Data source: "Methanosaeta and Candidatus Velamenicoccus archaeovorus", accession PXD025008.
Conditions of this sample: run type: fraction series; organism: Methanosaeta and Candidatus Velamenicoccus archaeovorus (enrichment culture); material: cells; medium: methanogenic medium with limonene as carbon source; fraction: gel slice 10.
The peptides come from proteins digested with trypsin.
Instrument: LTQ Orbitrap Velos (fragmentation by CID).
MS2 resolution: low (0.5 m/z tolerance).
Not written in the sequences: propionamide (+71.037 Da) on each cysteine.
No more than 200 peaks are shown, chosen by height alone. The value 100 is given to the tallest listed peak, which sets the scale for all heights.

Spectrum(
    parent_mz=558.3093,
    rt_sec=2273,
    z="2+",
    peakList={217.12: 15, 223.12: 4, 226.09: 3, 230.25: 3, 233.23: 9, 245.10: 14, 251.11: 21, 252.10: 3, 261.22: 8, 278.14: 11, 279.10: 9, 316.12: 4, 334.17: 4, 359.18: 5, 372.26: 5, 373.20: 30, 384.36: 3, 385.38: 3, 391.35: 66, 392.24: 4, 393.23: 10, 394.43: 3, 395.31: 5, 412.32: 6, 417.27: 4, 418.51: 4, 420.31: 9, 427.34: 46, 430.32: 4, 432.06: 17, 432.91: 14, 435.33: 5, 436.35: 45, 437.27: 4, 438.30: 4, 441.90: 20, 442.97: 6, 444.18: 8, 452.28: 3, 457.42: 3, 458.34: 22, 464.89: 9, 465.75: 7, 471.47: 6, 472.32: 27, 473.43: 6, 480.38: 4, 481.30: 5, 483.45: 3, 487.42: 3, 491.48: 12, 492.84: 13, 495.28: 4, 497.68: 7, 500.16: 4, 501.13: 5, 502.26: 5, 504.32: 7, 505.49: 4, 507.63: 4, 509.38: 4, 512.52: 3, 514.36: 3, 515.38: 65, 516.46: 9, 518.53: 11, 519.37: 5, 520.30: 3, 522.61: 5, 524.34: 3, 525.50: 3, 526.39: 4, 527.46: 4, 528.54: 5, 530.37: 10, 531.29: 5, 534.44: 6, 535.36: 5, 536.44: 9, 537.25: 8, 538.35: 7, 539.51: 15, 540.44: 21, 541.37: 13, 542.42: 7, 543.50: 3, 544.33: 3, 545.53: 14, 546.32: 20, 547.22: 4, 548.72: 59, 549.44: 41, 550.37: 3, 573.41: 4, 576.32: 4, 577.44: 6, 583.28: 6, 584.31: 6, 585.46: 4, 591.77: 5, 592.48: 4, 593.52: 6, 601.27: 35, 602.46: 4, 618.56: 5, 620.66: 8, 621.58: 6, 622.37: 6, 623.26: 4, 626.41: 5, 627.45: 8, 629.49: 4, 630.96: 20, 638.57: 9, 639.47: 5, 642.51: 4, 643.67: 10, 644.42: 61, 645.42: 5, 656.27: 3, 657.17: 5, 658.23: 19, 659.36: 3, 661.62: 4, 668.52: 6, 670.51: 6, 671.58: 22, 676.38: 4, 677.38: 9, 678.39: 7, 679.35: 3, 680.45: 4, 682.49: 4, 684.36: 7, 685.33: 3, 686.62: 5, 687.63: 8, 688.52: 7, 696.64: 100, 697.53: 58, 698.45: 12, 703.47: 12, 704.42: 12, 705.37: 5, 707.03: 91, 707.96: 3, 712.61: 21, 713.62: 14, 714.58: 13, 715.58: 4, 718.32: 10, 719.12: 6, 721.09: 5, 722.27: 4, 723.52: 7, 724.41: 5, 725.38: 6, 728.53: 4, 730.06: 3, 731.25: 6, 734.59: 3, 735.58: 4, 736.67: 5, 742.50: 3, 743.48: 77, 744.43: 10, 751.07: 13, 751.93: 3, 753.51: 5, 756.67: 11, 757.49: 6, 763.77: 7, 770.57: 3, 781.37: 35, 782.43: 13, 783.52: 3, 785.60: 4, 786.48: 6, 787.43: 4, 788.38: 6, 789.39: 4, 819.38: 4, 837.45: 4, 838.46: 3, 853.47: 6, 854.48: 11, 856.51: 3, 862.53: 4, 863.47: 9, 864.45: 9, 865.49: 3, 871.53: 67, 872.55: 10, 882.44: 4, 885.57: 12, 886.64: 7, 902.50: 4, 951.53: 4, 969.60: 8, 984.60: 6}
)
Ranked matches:
1) MLQVEGPTLK (0.99)
Modified residues: none; Mass error: -1.4 ppm; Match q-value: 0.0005; Residues the ladder does not order: P7-T8
What each peak is: 458.34 y4+, 515.38 y5+, 644.42 y6+, 743.48 y7+, 871.53 y8+, 436.35 y8++, 984.60 y9+, 492.84 y9++, 245.10 b2+, 373.20 b3+, 472.32 b4+, 601.27 b5+, 856.51 b8+, 969.60 b9+, 626.41 y6-H2O+, 854.48 y8-NH3+, 951.53 b9-H2O+, 217.12 a2+, 549.44 p-H2O++, 473.43 b4+ 13C, 516.46 y5+ 13C, 602.46 b5+ 13C, 645.42 y6+ 13C, 744.43 y7+ 13C, 872.55 y8+ 13C